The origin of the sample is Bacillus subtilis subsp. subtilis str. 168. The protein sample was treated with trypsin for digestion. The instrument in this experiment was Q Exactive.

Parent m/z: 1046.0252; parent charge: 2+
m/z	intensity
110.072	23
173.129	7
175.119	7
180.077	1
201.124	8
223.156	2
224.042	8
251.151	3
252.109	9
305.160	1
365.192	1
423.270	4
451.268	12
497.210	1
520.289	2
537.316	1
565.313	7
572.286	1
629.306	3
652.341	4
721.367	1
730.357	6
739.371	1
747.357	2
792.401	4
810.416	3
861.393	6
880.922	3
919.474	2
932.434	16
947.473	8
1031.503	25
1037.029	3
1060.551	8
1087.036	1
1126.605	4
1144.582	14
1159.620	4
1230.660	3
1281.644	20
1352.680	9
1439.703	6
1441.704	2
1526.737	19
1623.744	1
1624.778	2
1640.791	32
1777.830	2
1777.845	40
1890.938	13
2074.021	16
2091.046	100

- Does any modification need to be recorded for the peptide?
  The answer is no.

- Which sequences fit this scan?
  SIIHNSSAHIVAMTGSYFR, almost certain

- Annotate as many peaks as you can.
  imm(H) = 110.072, a2 = 173.129, y1 = 175.119, b2 = 201.124, internal-IH-CO = 223.156, internal-IH = 251.151, internal-HN = 252.109, y2-NH3 = 305.160, internal-IHN = 365.192, a4 = 423.270, b4 = 451.268, a5 = 537.316, b5 = 565.313, y4 = 572.286, y5 = 629.306, b6 = 652.341, b7-H2O = 721.367, y6 = 730.357, b7 = 739.371, b8-H2O = 792.401, b8 = 810.416, y7 = 861.393, y16-NH3++ = 880.922, a9 = 919.474, y8 = 932.434, b9 = 947.473, y9 = 1031.503, prec-H2O++ = 1037.029, b10 = 1060.551, y10 = 1144.582, b11 = 1159.620, b12 = 1230.660, y11 = 1281.644, y12 = 1352.680, y13 = 1439.703, y14 = 1526.737, y15-NH3 = 1623.744, y15 = 1640.791, y16 = 1777.845, y17 = 1890.938, prec = 2091.046

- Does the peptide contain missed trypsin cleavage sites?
  Zero.

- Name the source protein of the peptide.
  Putative ATP-dependent helicase YeeB (yeeB, O34469), residues 173 to 191.

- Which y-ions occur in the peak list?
  y1, y4, y5, y6, y7, y8, y9, y10, y11, y12, y13, y14, y15, y16 and y17.